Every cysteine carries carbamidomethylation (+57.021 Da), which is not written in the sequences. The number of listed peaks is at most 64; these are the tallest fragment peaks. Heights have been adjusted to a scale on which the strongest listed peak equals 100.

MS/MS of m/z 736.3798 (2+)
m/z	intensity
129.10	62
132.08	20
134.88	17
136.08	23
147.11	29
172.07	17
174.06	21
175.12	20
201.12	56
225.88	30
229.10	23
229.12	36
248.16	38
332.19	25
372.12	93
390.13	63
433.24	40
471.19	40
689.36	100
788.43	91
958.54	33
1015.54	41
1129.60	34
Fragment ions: 147.11 = y1 +K, 332.19 = y3 +GQ, 433.24 = y4 +T, 689.36 = y7 +NAA, 788.43 = y8 +V, 958.54 = y10 +GL, 1015.54 = y11 +G, 1129.60 = y12 +N, 229.12 = b2 +VE, 129.10 = y1-H2O, 201.12 = a2, 172.07 = NG internal, 229.10 = NN internal
Best match: VENNGGLVNAATGQK
P(correct): 0.99
Formula: C60H102N20O23
Calculated mass: 1470.7427 Da
Error: +1.6 ppm
Bond coverage: 9 of 14
Stretches of unproven order: V1-E2, G6-L7, N9-A11, G13-Q14

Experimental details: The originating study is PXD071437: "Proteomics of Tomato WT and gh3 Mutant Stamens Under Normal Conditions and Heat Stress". Source species: Solanum lycopersicum. Sample details: strain: Micro-Tom; material: stamens from 10 mm floral buds. Protease for the digest: trypsin. Recorded on Q Exactive.